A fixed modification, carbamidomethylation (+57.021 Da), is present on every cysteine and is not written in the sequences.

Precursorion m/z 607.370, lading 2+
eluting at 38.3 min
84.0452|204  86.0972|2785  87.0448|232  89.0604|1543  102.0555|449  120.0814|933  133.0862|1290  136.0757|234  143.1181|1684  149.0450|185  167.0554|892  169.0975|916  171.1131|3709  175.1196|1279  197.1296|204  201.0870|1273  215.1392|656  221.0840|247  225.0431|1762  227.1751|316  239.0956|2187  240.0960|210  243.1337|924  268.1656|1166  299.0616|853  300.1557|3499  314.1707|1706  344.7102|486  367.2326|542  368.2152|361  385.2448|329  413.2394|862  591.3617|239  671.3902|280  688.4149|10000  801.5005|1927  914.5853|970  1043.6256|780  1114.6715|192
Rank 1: VAELLPAVVFR - near certain
Modifications: none
Molecular formula: C58H96N14O14
Explained intensity: 79%
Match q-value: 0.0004
Source protein: Uncharacterized protein (LMXM_07_1150, E9ALD4)
Residues: 2048-2058
Protein's organism: Leishmania mexicana
Fragment matches:
ion	m/z
y6	688.4149
b2	171.1131
b3	300.1557
immonium L/I	86.0972
y7	801.5005
int. AEL	314.1707
a2	143.1181
y1	175.1196
int. AE	201.0870
int. PAV	268.1656
y8	914.5853
immonium F	120.0814
int. EL	243.1337
int. PA	169.0975
b4	413.2394
y9	1043.6256
int. EL-CO	215.1392
int. PAVV	367.2326
y6++	344.7102
immonium E	102.0555
a4	385.2448
int. LL	227.1751
y6-NH3	671.3902
y5	591.3617
immonium E-H2O	84.0452
y10	1114.6715

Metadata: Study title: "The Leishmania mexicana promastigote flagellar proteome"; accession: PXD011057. Sample species: Leishmania mexicana MHOM/GT/2001/U1103. Experimental condition: run type: fraction series; time: promastigote stage; material: deflagellated cell bodies; extract: detergent-soluble (1% octylglucoside supernatant); fraction: gel slice 3. Proteins were digested with trypsin. The experiment used Q Exactive as its mass spectrometer.